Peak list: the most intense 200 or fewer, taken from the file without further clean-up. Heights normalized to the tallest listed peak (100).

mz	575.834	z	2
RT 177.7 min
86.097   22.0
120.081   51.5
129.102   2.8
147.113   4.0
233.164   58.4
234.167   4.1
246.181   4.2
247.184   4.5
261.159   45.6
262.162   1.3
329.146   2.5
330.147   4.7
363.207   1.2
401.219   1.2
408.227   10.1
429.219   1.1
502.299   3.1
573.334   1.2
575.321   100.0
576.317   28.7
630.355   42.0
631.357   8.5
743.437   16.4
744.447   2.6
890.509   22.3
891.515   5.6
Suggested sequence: FLFIGAGGGALK, 99%
Modified residues: none | From protein: Probable malate:quinone oxidoreductase 2 (mqo2, Q88NF9) | Taxon: Pseudomonas putida
Interpreted peaks:
* 233.164 = a2
* 120.081 = imm. F
* 261.159 = b2
* 630.355 = y8
* 890.509 = y10
* 86.097 = imm. L/I
* 743.437 = y9
* 408.227 = b3
* 631.357 = y8 M+1
* 891.515 = y10 M+1
* 234.167 = a2 M+1
* 147.113 = y1
* 502.299 = y6
* 129.102 = y1-H2O
* 744.447 = y9 M+1
* 262.162 = b2 M+1
* 573.334 = y7

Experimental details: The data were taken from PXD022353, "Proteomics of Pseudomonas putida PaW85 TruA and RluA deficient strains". Source species: Pseudomonas putida KT2440. Conditions of this sample: strain: PaW85 (KT2440 isogenic); material: whole cells; genotype: truA deletion; medium: M9 glucose + casamino acids; time: mid-log phase. The peptides result from digestion with trypsin. What were the spectra measured on? LTQ Orbitrap XL.